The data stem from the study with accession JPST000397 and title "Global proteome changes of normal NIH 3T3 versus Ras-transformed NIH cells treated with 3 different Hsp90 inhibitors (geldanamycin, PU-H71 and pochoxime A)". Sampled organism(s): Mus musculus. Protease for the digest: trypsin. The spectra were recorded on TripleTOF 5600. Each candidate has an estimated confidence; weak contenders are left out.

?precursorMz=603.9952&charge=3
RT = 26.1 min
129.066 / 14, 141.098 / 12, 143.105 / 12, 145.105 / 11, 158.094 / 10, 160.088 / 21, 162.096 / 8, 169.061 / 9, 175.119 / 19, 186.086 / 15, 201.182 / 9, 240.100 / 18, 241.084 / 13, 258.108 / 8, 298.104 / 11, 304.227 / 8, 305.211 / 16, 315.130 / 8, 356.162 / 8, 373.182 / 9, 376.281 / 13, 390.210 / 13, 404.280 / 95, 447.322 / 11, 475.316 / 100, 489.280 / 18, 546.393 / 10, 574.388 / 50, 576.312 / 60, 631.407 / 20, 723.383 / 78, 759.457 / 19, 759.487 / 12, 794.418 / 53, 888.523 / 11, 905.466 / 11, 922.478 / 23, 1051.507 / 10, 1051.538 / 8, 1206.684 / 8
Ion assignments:
m/z 158.094: y1-NH3
m/z 175.119: y1
m/z 186.086: internal GQ
m/z 240.100: internal QE-H2O
m/z 258.108: internal QE
m/z 305.211: tag ion
m/z 315.130: internal GQE
m/z 373.182: y3-NH3
m/z 376.281: a1
m/z 390.210: y3
m/z 404.280: b1
m/z 447.322: a2
m/z 475.316: b2
m/z 489.280: y4
m/z 546.393: a3
m/z 574.388: b3
m/z 576.312: y5
m/z 631.407: b4
m/z 723.383: y6
m/z 759.457: b5
m/z 794.418: y7
m/z 888.523: b6
m/z 905.466: y8-NH3
m/z 922.478: y8
m/z 1051.507: y9
Ranking:
1) [iTRAQ8plex]-VAVGQEQAFSVNTR - 0.99
Formula: C71[13C]7H128N23[15N]O25; Calculated mass: 1808.9688 Da; Error: -2.8 ppm; Backbone bonds with an ion: 12 of 13; Protein match: Filamin-C (Flnc, Q8VHX6); Location: 979-992